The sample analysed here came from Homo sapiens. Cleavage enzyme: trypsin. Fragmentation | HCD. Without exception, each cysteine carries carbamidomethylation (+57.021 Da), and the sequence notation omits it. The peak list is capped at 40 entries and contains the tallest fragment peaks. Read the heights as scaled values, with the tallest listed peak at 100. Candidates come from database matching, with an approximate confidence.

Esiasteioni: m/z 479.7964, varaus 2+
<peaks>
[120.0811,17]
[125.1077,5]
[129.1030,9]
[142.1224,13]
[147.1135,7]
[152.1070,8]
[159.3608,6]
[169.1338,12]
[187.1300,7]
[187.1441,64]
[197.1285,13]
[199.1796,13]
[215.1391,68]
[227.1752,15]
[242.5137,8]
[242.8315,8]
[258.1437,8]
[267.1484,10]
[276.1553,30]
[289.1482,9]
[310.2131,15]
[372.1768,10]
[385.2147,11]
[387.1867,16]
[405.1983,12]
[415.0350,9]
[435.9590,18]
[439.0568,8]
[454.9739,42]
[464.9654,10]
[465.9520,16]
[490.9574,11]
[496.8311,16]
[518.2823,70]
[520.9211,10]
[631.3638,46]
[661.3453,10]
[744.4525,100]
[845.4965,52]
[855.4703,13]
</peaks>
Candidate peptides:
1) LTLILQ[Deamidated]EK | 99%
Bond coverage: 7 of 7 | Source protein: Protein BTG3 (BTG3, Q14201) | Protein's organism: Homo sapiens | Order not fixed by the main ion series: none
Interpreted peaks: 744.45 (y6+), 518.28 (y4+), 215.14 (b2+), 187.14 (a2+), 845.50 (y7+), 631.36 (y5+), 276.16 (y2+), 387.19 (y3-H2O+), 310.21 (b3-H2O+), 227.18 (int LI), 199.18 (int LI-CO), 197.13 (b2-H2O+), 405.20 (y3+), 372.18 (int LQ[Deamidated]E), 129.10 (y1-H2O+), 258.14 (y2-H2O+), 147.11 (y1+)